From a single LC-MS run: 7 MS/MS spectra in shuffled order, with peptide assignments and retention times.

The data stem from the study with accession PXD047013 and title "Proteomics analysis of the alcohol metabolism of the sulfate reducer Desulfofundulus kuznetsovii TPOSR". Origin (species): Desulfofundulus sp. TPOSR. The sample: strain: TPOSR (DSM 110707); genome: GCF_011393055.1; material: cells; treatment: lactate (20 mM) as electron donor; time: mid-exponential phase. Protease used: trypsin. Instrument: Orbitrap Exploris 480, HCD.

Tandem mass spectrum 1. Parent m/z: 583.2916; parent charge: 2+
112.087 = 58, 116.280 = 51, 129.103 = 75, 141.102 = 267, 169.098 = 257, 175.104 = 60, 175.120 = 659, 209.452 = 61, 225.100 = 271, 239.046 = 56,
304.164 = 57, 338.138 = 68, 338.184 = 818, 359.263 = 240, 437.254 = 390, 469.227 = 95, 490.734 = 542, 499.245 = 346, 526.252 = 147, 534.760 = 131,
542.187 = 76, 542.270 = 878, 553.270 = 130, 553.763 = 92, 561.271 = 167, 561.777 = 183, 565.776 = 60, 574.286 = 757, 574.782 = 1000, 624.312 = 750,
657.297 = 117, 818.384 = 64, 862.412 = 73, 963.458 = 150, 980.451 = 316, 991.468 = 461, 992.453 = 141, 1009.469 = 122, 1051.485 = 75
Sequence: PAPSRDHTER
Confidence: very high, 99%
Close rivals: n/a
Matched peaks:
112.087 = 58 immonium R-NH3, 116.280 = 51 ?, 129.103 = 75 ?, 141.102 = 267 a2, 169.098 = 257 b2, 175.104 = 60 ?, 175.120 = 659 y1, 209.452 = 61 ?, 225.100 = 271 ?, 239.046 = 56 ?,
304.164 = 57 y2, 338.138 = 68 ?, 338.184 = 818 ?, 359.263 = 240 ?, 437.254 = 390 ?, 469.227 = 95 ?, 490.734 = 542 y8-NH3²⁺, 499.245 = 346 y8²⁺, 526.252 = 147 y9-NH3²⁺, 534.760 = 131 y9²⁺,
542.187 = 76 ?, 542.270 = 878 y4, 553.270 = 130 ?, 553.763 = 92 ?, 561.271 = 167 ?, 561.777 = 183 ?, 565.776 = 60 ?, 574.286 = 757 precursor-H2O²⁺, 574.782 = 1000 precursor-NH3²⁺, 624.312 = 750 b6,
657.297 = 117 y5, 818.384 = 64 ?, 862.412 = 73 b8, 963.458 = 150 ?, 980.451 = 316 y8-NH3, 991.468 = 461 b9, 992.453 = 141 ?, 1009.469 = 122 ?, 1051.485 = 75 y9-NH3
Retention time: 8.3 min

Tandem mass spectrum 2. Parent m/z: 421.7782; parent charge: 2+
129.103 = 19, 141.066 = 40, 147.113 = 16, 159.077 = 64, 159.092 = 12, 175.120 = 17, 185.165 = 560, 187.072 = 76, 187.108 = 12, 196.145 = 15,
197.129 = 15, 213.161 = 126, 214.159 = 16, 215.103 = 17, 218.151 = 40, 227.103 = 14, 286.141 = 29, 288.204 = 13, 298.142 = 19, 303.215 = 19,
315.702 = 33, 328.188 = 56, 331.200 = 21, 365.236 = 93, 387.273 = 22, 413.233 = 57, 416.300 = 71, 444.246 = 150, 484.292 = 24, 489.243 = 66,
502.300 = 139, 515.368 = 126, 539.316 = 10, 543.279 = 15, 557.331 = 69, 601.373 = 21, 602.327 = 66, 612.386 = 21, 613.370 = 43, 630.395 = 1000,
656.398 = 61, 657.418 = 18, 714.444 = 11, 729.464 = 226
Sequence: LVDVIRK
Confidence: very high, 99%
Close rivals: n/a
Matched peaks:
129.103 = 19 y1-H2O, 141.066 = 40 ?, 147.113 = 16 y1, 159.077 = 64 ?, 159.092 = 12 ?, 175.120 = 17 ?, 185.165 = 560 a2, 187.072 = 76 ?, 187.108 = 12 internal VD-CO, 196.145 = 15 ?,
197.129 = 15 ?, 213.161 = 126 b2, 214.159 = 16 ?, 215.103 = 17 internal VD, 218.151 = 40 ?, 227.103 = 14 ?, 286.141 = 29 ?, 288.204 = 13 ?, 298.142 = 19 ?, 303.215 = 19 y2,
315.702 = 33 y5²⁺, 328.188 = 56 b3, 331.200 = 21 ?, 365.236 = 93 y6²⁺, 387.273 = 22 ?, 413.233 = 57 ?, 416.300 = 71 y3, 444.246 = 150 ?, 484.292 = 24 internal DVIR, 489.243 = 66 ?,
502.300 = 139 ?, 515.368 = 126 y4, 539.316 = 10 ?, 543.279 = 15 ?, 557.331 = 69 ?, 601.373 = 21 ?, 602.327 = 66 ?, 612.386 = 21 y5-H2O, 613.370 = 43 y5-NH3, 630.395 = 1000 y5,
656.398 = 61 ?, 657.418 = 18 ?, 714.444 = 11 ?, 729.464 = 226 y6
Retention time: 14.5 min

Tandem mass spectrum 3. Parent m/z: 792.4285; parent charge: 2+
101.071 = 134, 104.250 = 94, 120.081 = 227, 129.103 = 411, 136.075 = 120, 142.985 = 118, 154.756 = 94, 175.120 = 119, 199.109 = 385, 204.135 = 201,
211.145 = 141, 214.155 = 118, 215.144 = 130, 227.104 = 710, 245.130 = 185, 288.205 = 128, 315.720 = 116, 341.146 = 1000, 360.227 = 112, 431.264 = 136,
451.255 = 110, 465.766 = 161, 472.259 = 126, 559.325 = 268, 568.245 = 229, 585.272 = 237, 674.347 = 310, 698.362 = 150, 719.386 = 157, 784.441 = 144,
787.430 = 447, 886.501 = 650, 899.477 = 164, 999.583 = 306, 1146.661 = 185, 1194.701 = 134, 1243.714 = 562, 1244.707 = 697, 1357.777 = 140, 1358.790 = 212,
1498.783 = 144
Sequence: PENPFIVLDQAGVGK
Confidence: very high, 99%
Close rivals: n/a
Matched peaks:
101.071 = 134 immonium Q, 104.250 = 94 ?, 120.081 = 227 immonium F, 129.103 = 411 y1-H2O, 136.075 = 120 ?, 142.985 = 118 ?, 154.756 = 94 ?, 175.120 = 119 ?, 199.109 = 385 a2, 204.135 = 201 y2,
211.145 = 141 ?, 214.155 = 118 ?, 215.144 = 130 ?, 227.104 = 710 b2, 245.130 = 185 internal PF, 288.205 = 128 ?, 315.720 = 116 ?, 341.146 = 1000 b3, 360.227 = 112 y4, 431.264 = 136 y5,
451.255 = 110 ?, 465.766 = 161 ?, 472.259 = 126 internal NPFI, 559.325 = 268 y6, 568.245 = 229 b5-NH3, 585.272 = 237 b5, 674.347 = 310 y7, 698.362 = 150 b6, 719.386 = 157 ?, 784.441 = 144 ?,
787.430 = 447 y8, 886.501 = 650 y9, 899.477 = 164 ?, 999.583 = 306 y10, 1146.661 = 185 y11, 1194.701 = 134 ?, 1243.714 = 562 y12, 1244.707 = 697 y12 M+1, 1357.777 = 140 y13, 1358.790 = 212 y13 M+1,
1498.783 = 144 ?
Retention time: 45.2 min

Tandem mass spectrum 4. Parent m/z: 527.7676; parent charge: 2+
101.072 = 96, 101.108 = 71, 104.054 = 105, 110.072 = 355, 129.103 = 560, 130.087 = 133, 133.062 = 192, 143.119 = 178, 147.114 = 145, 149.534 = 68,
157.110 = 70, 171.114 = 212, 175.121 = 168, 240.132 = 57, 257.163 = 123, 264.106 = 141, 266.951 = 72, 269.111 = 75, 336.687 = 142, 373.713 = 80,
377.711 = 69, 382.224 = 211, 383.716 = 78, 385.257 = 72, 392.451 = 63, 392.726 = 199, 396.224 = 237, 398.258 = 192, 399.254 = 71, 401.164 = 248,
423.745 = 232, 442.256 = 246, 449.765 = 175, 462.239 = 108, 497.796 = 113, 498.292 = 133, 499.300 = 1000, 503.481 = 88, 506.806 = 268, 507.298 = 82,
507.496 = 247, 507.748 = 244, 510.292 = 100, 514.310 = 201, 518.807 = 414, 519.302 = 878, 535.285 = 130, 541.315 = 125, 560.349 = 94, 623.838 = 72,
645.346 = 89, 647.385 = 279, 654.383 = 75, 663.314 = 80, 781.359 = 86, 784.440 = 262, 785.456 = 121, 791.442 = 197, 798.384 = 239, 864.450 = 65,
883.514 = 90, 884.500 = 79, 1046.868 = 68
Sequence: KQHFIHMN
Confidence: high, 95%
Close rivals: n/a
Matched peaks:
101.072 = 96 immonium Q, 101.108 = 71 a1, 104.054 = 105 immonium M, 110.072 = 355 immonium H, 129.103 = 560 ?, 130.087 = 133 ?, 133.062 = 192 y1, 143.119 = 178 ?, 147.114 = 145 ?, 149.534 = 68 ?,
157.110 = 70 ?, 171.114 = 212 ?, 175.121 = 168 ?, 240.132 = 57 b2-NH3, 257.163 = 123 b2, 264.106 = 141 y2, 266.951 = 72 ?, 269.111 = 75 ?, 336.687 = 142 ?, 373.713 = 80 ?,
377.711 = 69 ?, 382.224 = 211 ?, 383.716 = 78 ?, 385.257 = 72 ?, 392.451 = 63 ?, 392.726 = 199 ?, 396.224 = 237 b6²⁺, 398.258 = 192 ?, 399.254 = 71 ?, 401.164 = 248 y3,
423.745 = 232 ?, 442.256 = 246 ?, 449.765 = 175 ?, 462.239 = 108 ?, 497.796 = 113 ?, 498.292 = 133 ?, 499.300 = 1000 ?, 503.481 = 88 ?, 506.806 = 268 ?, 507.298 = 82 ?,
507.496 = 247 ?, 507.748 = 244 ?, 510.292 = 100 ?, 514.310 = 201 ?, 518.807 = 414 ?, 519.302 = 878 ?, 535.285 = 130 ?, 541.315 = 125 ?, 560.349 = 94 ?, 623.838 = 72 ?,
645.346 = 89 ?, 647.385 = 279 ?, 654.383 = 75 b5, 663.314 = 80 ?, 781.359 = 86 y6-NH3, 784.440 = 262 ?, 785.456 = 121 ?, 791.442 = 197 b6, 798.384 = 239 y6, 864.450 = 65 ?,
883.514 = 90 ?, 884.500 = 79 ?, 1046.868 = 68 ?
Retention time: 12.8 min

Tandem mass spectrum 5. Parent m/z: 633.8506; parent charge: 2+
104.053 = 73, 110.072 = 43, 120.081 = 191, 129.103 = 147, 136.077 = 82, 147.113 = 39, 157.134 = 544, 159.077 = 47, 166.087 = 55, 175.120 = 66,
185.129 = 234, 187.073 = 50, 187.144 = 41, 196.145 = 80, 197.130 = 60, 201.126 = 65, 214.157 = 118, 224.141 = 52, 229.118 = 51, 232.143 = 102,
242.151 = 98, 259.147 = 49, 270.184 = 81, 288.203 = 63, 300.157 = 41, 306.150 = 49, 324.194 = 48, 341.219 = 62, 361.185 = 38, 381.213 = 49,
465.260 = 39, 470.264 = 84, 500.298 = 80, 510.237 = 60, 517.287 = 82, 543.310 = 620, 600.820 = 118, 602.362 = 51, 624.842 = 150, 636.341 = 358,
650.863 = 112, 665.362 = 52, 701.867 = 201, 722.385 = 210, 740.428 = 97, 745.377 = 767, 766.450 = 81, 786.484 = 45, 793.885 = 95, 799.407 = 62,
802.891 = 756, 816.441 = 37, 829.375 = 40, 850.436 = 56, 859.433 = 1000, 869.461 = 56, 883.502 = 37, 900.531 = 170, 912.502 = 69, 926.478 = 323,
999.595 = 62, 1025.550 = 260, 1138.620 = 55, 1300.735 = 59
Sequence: QLVGFGTFEIR
Confidence: very high, 99%
Close rivals: n/a
Matched peaks:
104.053 = 73 ?, 110.072 = 43 ?, 120.081 = 191 immonium F, 129.103 = 147 ?, 136.077 = 82 ?, 147.113 = 39 ?, 157.134 = 544 ?, 159.077 = 47 ?, 166.087 = 55 ?, 175.120 = 66 y1,
185.129 = 234 ?, 187.073 = 50 ?, 187.144 = 41 ?, 196.145 = 80 ?, 197.130 = 60 ?, 201.126 = 65 ?, 214.157 = 118 a2, 224.141 = 52 b2-H2O, 229.118 = 51 ?, 232.143 = 102 ?,
242.151 = 98 b2, 259.147 = 49 ?, 270.184 = 81 internal LVG, 288.203 = 63 y2, 300.157 = 41 ?, 306.150 = 49 ?, 324.194 = 48 b3-NH3, 341.219 = 62 b3, 361.185 = 38 internal VGFG, 381.213 = 49 b4-NH3,
465.260 = 39 ?, 470.264 = 84 ?, 500.298 = 80 ?, 510.237 = 60 ?, 517.287 = 82 ?, 543.310 = 620 ?, 600.820 = 118 ?, 602.362 = 51 ?, 624.842 = 150 precursor-H2O²⁺, 636.341 = 358 ?,
650.863 = 112 ?, 665.362 = 52 y5, 701.867 = 201 ?, 722.385 = 210 y6, 740.428 = 97 ?, 745.377 = 767 ?, 766.450 = 81 ?, 786.484 = 45 ?, 793.885 = 95 ?, 799.407 = 62 ?,
802.891 = 756 ?, 816.441 = 37 ?, 829.375 = 40 ?, 850.436 = 56 b8, 859.433 = 1000 ?, 869.461 = 56 y7, 883.502 = 37 ?, 900.531 = 170 ?, 912.502 = 69 ?, 926.478 = 323 y8,
999.595 = 62 ?, 1025.550 = 260 y9, 1138.620 = 55 y10, 1300.735 = 59 ?
Retention time: 38.1 min

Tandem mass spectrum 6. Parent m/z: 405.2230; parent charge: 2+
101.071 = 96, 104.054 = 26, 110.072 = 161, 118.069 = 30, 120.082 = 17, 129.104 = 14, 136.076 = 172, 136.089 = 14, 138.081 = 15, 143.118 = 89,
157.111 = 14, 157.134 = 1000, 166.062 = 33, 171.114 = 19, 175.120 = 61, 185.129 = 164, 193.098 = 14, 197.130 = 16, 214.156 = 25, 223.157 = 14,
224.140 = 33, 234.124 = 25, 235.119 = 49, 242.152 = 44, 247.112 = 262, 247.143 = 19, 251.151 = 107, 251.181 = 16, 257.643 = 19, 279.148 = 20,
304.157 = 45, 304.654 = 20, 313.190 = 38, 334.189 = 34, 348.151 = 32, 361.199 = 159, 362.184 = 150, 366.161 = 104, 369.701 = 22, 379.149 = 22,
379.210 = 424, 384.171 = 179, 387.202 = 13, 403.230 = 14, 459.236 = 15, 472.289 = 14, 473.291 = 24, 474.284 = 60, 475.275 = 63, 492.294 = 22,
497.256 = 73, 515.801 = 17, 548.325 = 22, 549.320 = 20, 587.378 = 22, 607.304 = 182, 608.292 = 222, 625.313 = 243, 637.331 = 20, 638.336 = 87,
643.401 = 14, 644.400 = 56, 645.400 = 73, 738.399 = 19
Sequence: AIQIHPM
Confidence: very high, 98%
Close rivals: n/a
Matched peaks:
101.071 = 96 immonium Q, 104.054 = 26 immonium M, 110.072 = 161 immonium H, 118.069 = 30 ?, 120.082 = 17 ?, 129.104 = 14 ?, 136.076 = 172 ?, 136.089 = 14 ?, 138.081 = 15 ?, 143.118 = 89 ?,
157.111 = 14 ?, 157.134 = 1000 a2, 166.062 = 33 ?, 171.114 = 19 ?, 175.120 = 61 ?, 185.129 = 164 b2, 193.098 = 14 ?, 197.130 = 16 ?, 214.156 = 25 internal IQ-CO, 223.157 = 14 internal IH-CO,
224.140 = 33 ?, 234.124 = 25 ?, 235.119 = 49 internal HP, 242.152 = 44 internal IQ, 247.112 = 262 y2, 247.143 = 19 ?, 251.151 = 107 internal IH, 251.181 = 16 ?, 257.643 = 19 ?, 279.148 = 20 ?,
304.157 = 45 ?, 304.654 = 20 ?, 313.190 = 38 b3, 334.189 = 34 ?, 348.151 = 32 ?, 361.199 = 159 ?, 362.184 = 150 ?, 366.161 = 104 y3-H2O, 369.701 = 22 y6²⁺, 379.149 = 22 ?,
379.210 = 424 internal QIH, 384.171 = 179 y3, 387.202 = 13 ?, 403.230 = 14 ?, 459.236 = 15 ?, 472.289 = 14 ?, 473.291 = 24 ?, 474.284 = 60 ?, 475.275 = 63 ?, 492.294 = 22 internal IQIH,
497.256 = 73 y4, 515.801 = 17 ?, 548.325 = 22 ?, 549.320 = 20 ?, 587.378 = 22 ?, 607.304 = 182 ?, 608.292 = 222 y5-NH3, 625.313 = 243 y5, 637.331 = 20 ?, 638.336 = 87 ?,
643.401 = 14 ?, 644.400 = 56 ?, 645.400 = 73 ?, 738.399 = 19 y6
Retention time: 22.1 min

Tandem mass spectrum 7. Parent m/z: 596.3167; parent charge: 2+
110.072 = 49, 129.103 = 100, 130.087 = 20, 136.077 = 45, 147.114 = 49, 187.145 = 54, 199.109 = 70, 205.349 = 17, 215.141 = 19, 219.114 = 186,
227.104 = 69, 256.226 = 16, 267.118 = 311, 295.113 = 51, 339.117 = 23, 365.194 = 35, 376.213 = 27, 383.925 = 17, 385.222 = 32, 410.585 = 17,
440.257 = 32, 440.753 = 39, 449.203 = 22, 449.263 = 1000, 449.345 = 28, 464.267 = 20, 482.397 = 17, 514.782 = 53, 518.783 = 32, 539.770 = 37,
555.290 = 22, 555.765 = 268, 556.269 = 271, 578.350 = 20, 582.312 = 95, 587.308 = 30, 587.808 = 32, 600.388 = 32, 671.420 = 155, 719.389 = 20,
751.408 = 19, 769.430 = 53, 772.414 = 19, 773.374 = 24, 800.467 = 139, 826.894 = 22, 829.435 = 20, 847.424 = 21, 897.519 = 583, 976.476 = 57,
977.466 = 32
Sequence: YMPEATRPVK
Confidence: very high, 99%
Close rivals: n/a
Matched peaks:
110.072 = 49 ?, 129.103 = 100 y1-H2O, 130.087 = 20 y1-NH3, 136.077 = 45 immonium Y, 147.114 = 49 y1, 187.145 = 54 ?, 199.109 = 70 internal PE-CO, 205.349 = 17 ?, 215.141 = 19 ?, 219.114 = 186 ?,
227.104 = 69 internal PE, 256.226 = 16 ?, 267.118 = 311 a2, 295.113 = 51 b2, 339.117 = 23 ?, 365.194 = 35 ?, 376.213 = 27 ?, 383.925 = 17 ?, 385.222 = 32 ?, 410.585 = 17 ?,
440.257 = 32 y8-H2O²⁺, 440.753 = 39 y8-NH3²⁺, 449.203 = 22 ?, 449.263 = 1000 y8²⁺, 449.345 = 28 ?, 464.267 = 20 ?, 482.397 = 17 ?, 514.782 = 53 y9²⁺, 518.783 = 32 ?, 539.770 = 37 ?,
555.290 = 22 internal PEATR, 555.765 = 268 ?, 556.269 = 271 ?, 578.350 = 20 ?, 582.312 = 95 ?, 587.308 = 30 precursor-H2O²⁺, 587.808 = 32 precursor-NH3²⁺, 600.388 = 32 y5, 671.420 = 155 y6, 719.389 = 20 ?,
751.408 = 19 ?, 769.430 = 53 ?, 772.414 = 19 ?, 773.374 = 24 ?, 800.467 = 139 y7, 826.894 = 22 ?, 829.435 = 20 ?, 847.424 = 21 ?, 897.519 = 583 y8, 976.476 = 57 ?,
977.466 = 32 ?
Retention time: 13.4 min